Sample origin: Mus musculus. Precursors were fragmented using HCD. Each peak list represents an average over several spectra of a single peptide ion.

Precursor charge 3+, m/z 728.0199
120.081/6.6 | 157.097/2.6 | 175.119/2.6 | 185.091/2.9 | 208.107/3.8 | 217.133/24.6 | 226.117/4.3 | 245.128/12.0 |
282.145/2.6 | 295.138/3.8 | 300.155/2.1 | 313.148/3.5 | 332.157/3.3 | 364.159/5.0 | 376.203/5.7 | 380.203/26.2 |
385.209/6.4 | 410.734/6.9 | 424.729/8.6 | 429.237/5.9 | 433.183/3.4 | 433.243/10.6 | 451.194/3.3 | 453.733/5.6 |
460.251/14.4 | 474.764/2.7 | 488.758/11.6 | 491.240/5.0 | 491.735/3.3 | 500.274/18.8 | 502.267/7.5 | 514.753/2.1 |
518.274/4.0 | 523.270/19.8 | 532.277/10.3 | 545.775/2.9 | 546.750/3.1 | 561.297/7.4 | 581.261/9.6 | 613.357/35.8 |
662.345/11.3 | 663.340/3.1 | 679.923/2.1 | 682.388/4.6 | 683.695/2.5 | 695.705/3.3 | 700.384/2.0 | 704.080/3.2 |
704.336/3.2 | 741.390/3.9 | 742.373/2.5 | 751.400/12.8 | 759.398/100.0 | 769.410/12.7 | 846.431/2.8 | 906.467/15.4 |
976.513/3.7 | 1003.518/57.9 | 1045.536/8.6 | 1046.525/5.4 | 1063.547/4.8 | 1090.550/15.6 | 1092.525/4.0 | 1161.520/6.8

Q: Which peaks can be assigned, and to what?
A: {"175.119": "y1", "460.251": "y4", "561.297": "y5", "662.345": "y6", "759.398": "y7", "380.203": "y7^2", "906.467": "y8", "453.733": "y8^2", "1003.518": "y9", "502.267": "y9^2", "1090.550": "y10", "545.775": "y10^2", "429.237": "b2", "500.274": "b3", "613.357": "b4", "700.384": "b5", "546.750": "b8^2", "741.390": "y7-H2O", "742.373": "y7-NH3", "769.410": "b6-H3PO4", "385.209": "b6-H3PO4^2", "1161.520": "b9-H2O", "581.261": "b9-H2O^2", "663.340": "b11-H3PO4^2", "157.097": "int. SP-CO", "185.091": "int. SP", "217.133": "int. PF-CO", "226.117": "int. PQ", "245.128": "int. PF", "282.145": "int. PTT-H2O", "295.138": "int. PQS-H2O", "300.155": "int. PTT", "313.148": "int. PQS", "332.157": "int. SPF", "120.081": "imm(F)"}

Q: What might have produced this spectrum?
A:
  [iTRAQ4plex]-FHALSS[Phospho]PQSPFPTTPTSR: 0.95

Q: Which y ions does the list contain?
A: y1, y4, y5, y6, y7, y8, y9 and y10.

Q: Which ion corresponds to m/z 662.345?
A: m/z 662.345 is y6: the last 6 residues (TTPTSR), charge 1+.

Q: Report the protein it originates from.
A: Signal-induced proliferation-associated 1-like protein 1 (Sipa1l1, Q8C0T5), residues 1539 to 1556.